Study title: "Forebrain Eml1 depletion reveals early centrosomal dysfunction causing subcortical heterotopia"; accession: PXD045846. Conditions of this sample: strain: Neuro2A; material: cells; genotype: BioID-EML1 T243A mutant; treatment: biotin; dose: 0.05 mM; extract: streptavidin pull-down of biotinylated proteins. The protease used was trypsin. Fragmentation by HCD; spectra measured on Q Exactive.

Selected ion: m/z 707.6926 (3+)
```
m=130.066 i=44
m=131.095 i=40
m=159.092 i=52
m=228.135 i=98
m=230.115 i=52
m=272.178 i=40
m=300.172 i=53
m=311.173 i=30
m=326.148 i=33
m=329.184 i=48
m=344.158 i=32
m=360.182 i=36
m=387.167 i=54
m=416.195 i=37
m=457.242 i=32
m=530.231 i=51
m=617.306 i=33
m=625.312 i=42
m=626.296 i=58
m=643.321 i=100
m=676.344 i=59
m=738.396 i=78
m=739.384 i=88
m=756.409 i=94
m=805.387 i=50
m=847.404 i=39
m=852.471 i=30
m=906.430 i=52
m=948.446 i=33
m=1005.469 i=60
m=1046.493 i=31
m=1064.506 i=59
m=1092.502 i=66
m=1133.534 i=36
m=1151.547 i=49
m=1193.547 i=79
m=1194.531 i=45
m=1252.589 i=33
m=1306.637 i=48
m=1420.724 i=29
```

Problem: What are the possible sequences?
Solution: INTQWLLTSGTTEANAWKS
Certainty: 0.99

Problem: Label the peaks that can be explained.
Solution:
643.321 b5
228.135 b2
756.409 b6
739.384 b6-17
738.396 b6-18
1064.506 y10
676.344 y6
626.296 b5-17
300.172 WL internal
906.430 y8
159.092 immonium W
230.115 TQ internal
805.387 y7
1151.547 y11
329.184 b3
625.312 b5-18
272.178 WL-28 internal
416.195 TQW internal
1133.534 y11-18
1252.589 y12
326.148 NTQ-18 internal
457.242 b4
344.158 NTQ internal
1046.493 y10-18
311.173 b3-18
852.471 b7-17

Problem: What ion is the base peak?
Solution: The identity of the m/z 643.321 peak is b5: the first 5 residues (INTQW), charge 1+.

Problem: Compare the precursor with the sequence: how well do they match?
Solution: m/z (calc) = 707.6919; error = +1.0 ppm.